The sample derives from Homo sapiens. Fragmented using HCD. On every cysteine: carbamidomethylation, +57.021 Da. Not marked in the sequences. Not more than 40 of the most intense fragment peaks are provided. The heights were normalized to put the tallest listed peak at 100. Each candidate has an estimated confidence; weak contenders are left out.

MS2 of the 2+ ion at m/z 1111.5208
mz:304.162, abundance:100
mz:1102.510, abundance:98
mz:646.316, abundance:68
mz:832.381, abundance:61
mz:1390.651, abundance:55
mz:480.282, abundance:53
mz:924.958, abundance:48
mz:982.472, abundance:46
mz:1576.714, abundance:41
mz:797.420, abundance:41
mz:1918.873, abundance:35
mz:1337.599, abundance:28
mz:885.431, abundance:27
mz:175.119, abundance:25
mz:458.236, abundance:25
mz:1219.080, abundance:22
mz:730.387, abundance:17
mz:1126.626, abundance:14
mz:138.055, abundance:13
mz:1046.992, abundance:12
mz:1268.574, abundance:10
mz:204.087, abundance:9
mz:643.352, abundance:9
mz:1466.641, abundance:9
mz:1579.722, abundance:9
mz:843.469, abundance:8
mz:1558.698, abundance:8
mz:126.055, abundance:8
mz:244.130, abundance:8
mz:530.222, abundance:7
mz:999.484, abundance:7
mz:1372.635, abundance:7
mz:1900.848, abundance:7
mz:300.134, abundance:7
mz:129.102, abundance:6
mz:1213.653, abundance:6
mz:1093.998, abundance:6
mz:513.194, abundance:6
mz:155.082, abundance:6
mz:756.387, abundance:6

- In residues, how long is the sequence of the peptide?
  19 residues in total.

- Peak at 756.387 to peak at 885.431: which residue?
  Difference 129.044, in line with glutamate (E) (residue mass 129.043).

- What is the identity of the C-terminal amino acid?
  Arginine (R).

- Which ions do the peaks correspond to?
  {"175.119": "y1+", "304.162": "y2+", "646.316": "y5+", "832.381": "y7+", "1337.599": "y12+", "1466.641": "y13+", "1579.722": "y14+", "924.958": "y16++", "982.472": "y17++", "1046.992": "y18++", "530.222": "b4+", "756.387": "b6+", "885.431": "b7+", "999.484": "b9+", "1390.651": "b12+", "1576.714": "b14+", "1918.873": "b17+", "513.194": "b4-NH3+", "1372.635": "b12-H2O+", "1558.698": "b14-H2O+", "1900.848": "b17-H2O+", "1102.510": "precursor-H2O++"}

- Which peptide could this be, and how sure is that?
  - EEDRIIEGGIYDADLNDER (almost certain, 99%)